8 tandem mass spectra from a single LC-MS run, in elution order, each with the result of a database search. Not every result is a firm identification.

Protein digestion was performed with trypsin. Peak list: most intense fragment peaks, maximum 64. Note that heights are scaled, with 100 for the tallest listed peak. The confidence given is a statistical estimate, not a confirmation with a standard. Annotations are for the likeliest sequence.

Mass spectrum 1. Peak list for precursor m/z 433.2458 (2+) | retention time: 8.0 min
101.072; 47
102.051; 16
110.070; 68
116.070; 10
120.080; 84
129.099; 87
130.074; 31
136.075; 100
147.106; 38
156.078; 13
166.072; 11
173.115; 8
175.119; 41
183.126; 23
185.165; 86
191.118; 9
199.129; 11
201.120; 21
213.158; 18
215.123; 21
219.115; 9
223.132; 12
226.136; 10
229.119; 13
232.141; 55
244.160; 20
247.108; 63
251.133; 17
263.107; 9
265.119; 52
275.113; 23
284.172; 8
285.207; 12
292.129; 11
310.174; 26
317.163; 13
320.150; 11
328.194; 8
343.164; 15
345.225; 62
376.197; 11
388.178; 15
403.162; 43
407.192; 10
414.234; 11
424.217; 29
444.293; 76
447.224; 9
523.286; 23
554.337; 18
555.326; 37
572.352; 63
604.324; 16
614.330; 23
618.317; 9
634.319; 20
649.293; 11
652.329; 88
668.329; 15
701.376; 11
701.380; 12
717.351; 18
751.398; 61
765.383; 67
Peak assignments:
m/z 136.075: immonium Y
m/z 185.165: a2
m/z 213.158: b2
m/z 310.174: y2
m/z 376.197: y6^2+
m/z 407.192: y3-NH3
m/z 424.217: y3
m/z 523.286: y4
m/z 634.319: y5-H2O
m/z 652.329: y5
m/z 751.398: y6
Best candidate: IVEVNYK with an M+1 precursor (98%)
Bond coverage: 5 of 6

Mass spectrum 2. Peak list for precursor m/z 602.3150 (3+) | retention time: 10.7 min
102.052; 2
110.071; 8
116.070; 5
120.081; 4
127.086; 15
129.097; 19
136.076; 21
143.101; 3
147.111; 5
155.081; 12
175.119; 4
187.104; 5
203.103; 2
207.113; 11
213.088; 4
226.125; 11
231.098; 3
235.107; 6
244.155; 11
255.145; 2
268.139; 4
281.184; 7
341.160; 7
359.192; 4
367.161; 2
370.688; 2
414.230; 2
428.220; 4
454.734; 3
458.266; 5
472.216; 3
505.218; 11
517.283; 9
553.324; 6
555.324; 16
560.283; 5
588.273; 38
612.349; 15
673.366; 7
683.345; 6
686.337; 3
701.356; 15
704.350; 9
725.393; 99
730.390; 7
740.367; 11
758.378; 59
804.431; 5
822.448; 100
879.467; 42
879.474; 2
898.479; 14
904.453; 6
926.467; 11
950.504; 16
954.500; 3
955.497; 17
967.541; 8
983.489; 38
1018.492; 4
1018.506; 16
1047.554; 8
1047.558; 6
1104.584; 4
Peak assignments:
m/z 127.086: internal GP-CO
m/z 155.081: internal GP
m/z 175.119: y1
m/z 370.688: b8-H2O^2+
m/z 428.220: b9^2+
m/z 454.734: b10-H2O^2+
m/z 555.324: y5
m/z 588.273: b6
m/z 612.349: y6
m/z 673.366: a7
m/z 683.345: b7-H2O
m/z 701.356: b7
m/z 725.393: y7
m/z 740.367: b8-H2O
m/z 758.378: b8
m/z 822.448: y8
m/z 879.467: y9
m/z 898.479: a10
m/z 926.467: b10
m/z 950.504: y10
m/z 955.497: a11
m/z 983.489: b11
m/z 1047.558: y11
m/z 1104.584: y12
Best candidate: RGSTGEIGPAGPP[+15.9949]GPP[+15.9949]GLR (75%)

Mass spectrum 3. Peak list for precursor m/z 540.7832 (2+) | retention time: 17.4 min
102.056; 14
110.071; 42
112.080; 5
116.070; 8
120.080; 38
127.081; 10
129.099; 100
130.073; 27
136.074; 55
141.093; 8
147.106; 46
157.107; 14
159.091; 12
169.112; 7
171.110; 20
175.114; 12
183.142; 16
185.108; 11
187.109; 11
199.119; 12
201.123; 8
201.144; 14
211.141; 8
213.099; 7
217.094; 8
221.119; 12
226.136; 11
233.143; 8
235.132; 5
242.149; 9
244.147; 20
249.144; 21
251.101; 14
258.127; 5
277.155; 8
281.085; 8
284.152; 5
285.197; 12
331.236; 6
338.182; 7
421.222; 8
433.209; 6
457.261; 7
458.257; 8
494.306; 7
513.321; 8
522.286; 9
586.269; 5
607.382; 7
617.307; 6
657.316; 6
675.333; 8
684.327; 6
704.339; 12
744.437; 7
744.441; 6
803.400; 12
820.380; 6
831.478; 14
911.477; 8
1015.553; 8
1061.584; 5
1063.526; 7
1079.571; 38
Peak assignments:
m/z 110.071: immonium H
m/z 120.080: immonium F
m/z 458.257: y8-NH3^2+
m/z 494.306: y4
m/z 586.269: b5
m/z 607.382: y5
m/z 744.441: y6
m/z 820.380: b7
m/z 831.478: y7
Best candidate: M[+15.9949]TSHLFSLK with an M+1 precursor (75%)

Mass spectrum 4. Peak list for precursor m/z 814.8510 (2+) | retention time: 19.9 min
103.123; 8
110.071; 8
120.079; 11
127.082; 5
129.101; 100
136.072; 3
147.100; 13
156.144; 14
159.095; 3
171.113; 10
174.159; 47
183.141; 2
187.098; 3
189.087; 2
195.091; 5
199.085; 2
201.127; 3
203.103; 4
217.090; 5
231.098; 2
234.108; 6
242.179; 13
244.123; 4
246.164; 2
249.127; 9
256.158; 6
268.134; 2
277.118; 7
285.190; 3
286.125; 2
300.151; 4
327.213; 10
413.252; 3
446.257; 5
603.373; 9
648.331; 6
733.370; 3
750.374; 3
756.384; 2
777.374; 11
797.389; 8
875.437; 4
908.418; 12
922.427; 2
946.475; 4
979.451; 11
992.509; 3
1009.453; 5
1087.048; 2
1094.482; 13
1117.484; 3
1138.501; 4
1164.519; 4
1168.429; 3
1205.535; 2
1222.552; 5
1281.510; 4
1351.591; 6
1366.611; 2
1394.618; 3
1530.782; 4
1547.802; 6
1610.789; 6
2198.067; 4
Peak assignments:
m/z 120.079: immonium F
m/z 249.127: a2
m/z 277.118: b2
m/z 648.331: y6
m/z 777.374: y7
m/z 908.418: y8
m/z 979.451: y9
m/z 1094.482: y10
m/z 1222.552: y11
m/z 1351.591: y12
Best candidate: FEEQDAMESDSALR with an M+1 precursor (99%)
Bond coverage: 7 of 13

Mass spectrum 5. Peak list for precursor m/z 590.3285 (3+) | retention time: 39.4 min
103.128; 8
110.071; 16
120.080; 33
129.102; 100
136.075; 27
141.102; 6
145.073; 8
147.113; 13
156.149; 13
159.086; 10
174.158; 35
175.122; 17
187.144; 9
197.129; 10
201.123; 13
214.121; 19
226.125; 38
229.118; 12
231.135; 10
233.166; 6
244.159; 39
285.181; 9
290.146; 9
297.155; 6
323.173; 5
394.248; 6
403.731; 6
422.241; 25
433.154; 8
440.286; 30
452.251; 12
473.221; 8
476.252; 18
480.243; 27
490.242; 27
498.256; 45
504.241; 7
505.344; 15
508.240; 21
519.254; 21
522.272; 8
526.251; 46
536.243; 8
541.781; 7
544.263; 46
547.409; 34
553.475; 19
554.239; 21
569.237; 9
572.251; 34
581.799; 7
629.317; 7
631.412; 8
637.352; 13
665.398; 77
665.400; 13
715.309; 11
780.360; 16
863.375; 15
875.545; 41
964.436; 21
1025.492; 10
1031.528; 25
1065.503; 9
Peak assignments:
m/z 129.102: y1-H2O
m/z 136.075: immonium Y
m/z 147.113: y1
m/z 214.121: b2
m/z 297.155: b3-H2O
m/z 440.286: y4
m/z 637.352: y12-NH3^2+
m/z 665.398: y6
m/z 780.360: b7
m/z 875.545: y8
Best candidate: VNTYSTNLPIPQPVPK with an M+1 precursor (75%)

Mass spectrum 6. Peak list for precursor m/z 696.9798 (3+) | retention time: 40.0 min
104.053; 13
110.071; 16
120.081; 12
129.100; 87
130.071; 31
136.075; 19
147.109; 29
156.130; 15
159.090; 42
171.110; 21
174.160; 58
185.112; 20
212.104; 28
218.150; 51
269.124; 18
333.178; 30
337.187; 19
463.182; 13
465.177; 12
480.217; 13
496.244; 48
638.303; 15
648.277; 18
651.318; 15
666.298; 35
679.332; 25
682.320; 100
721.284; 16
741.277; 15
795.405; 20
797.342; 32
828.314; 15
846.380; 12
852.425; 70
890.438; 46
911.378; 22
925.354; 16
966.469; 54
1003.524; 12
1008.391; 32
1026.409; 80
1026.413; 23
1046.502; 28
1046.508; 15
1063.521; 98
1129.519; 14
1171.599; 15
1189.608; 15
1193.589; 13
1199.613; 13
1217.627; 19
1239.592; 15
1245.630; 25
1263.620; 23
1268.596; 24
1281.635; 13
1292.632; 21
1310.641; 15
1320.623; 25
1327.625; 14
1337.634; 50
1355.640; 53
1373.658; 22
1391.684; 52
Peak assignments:
m/z 104.053: immonium M
m/z 110.071: immonium H
m/z 136.075: immonium Y
m/z 159.090: immonium W
m/z 171.110: a2
m/z 212.104: b4^2+
m/z 218.150: y2
m/z 269.124: internal PNG
m/z 333.178: y3
m/z 465.177: internal WYD
m/z 480.217: b5
m/z 496.244: y4
m/z 638.303: a6
m/z 666.298: b6
m/z 682.320: y5
m/z 795.405: y6
m/z 797.342: b7
m/z 852.425: y7
m/z 911.378: b8
m/z 966.469: y8
m/z 1008.391: b9-H2O
m/z 1026.409: b9
m/z 1046.502: y9-NH3
m/z 1063.521: y9
Best candidate: TPSHGWMNDPNGLWYDAK (99%)
Bond coverage: 13 of 17

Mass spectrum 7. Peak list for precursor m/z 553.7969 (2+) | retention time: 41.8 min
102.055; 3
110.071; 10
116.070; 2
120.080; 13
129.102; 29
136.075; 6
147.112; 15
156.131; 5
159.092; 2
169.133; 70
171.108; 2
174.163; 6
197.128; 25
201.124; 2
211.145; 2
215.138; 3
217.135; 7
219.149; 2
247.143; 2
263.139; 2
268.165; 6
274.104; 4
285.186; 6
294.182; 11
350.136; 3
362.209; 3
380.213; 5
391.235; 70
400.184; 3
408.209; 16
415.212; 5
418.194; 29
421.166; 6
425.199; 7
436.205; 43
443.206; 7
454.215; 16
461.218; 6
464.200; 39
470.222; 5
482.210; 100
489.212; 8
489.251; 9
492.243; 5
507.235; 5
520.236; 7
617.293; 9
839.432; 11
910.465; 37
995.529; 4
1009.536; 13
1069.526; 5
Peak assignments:
m/z 120.080: immonium F
m/z 129.102: y1-H2O
m/z 147.112: y1
m/z 169.133: a2
m/z 197.128: b2
m/z 268.165: b3
m/z 274.104: internal ASD
m/z 294.182: y2
m/z 350.136: internal SDF
m/z 391.235: y3
m/z 470.222: b5
m/z 617.293: b6
m/z 839.432: y7
m/z 910.465: y8
m/z 1009.536: y9
Best candidate: PVASDFVPFK (99%)
Bond coverage: 8 of 9

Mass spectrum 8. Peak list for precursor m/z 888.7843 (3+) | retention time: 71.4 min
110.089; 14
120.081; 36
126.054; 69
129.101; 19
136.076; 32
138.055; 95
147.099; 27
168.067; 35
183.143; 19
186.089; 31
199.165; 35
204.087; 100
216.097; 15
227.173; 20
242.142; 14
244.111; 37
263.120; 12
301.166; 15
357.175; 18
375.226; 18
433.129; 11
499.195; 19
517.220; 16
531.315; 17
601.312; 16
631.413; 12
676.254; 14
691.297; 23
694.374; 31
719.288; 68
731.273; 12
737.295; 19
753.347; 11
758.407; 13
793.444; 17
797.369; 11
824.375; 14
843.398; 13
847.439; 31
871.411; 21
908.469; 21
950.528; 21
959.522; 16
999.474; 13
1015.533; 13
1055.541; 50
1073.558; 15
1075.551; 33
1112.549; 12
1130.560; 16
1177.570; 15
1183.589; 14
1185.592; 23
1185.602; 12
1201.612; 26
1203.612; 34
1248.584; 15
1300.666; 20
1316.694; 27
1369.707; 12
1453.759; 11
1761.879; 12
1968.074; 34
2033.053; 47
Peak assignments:
m/z 129.101: y1-H2O
m/z 227.173: b2
m/z 847.439: y7
m/z 1075.551: y9
m/z 1185.602: y10-H2O
m/z 1203.612: y10
m/z 1248.584: b12
m/z 1316.694: y11
Best candidate: ILSTLSNADM[+15.9949]DAVIQDLSEIEIEK with an M+1 precursor (90%)
Bond coverage: 6 of 23